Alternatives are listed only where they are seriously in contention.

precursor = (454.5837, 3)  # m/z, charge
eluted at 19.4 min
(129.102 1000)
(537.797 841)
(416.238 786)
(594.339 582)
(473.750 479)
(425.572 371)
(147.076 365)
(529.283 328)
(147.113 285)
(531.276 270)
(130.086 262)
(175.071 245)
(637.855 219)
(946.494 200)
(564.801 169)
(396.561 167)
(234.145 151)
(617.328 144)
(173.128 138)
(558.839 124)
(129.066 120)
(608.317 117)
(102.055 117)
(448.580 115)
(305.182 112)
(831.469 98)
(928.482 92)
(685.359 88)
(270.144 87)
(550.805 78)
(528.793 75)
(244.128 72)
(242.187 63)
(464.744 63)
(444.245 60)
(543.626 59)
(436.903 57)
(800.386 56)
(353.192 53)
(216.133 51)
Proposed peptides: {"SSLKDERIQASK": "high"}
Mass error: -1.3 ppm; Intensity explained: 90%
Peak assignments:
(129.102 1000) "y1-H2O"
(537.797 841) "y9 2+"
(416.238 786) "y7 2+"
(594.339 582) "y10 2+"
(473.750 479) "y8 2+"
(425.572 371) "y11 3+"
(147.076 365) "a2"
(529.283 328) "b9 2+"
(147.113 285) "y1"
(531.276 270) "b5"
(130.086 262) "y1-NH3"
(175.071 245) "b2"
(637.855 219) "y11 2+"
(946.494 200) "y8"
(564.801 169) "b10 2+"
(396.561 167) "y10 3+"
(234.145 151) "y2"
(617.328 144) "?"
(173.128 138) "?"
(558.839 124) "?"
(129.066 120) "?"
(608.317 117) "b11 2+"
(102.055 117) "immonium E"
(448.580 115) "parent-H2O 3+"
(305.182 112) "y3"
(831.469 98) "y7"
(928.482 92) "y8-H2O"
(685.359 88) "?"
(270.144 87) "b3-H2O"
(550.805 78) "?"
(528.793 75) "y9-H2O 2+"
(244.128 72) "internal-KD"
(242.187 63) "internal-LK"
(464.744 63) "y8-H2O 2+"
(444.245 60) "internal-SLKD"
(543.626 59) "?"
(436.903 57) "?"
(800.386 56) "?"
(353.192 53) "?"
(216.133 51) "y2-H2O"

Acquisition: The sample originates from Homo sapiens. The fragments were produced by HCD.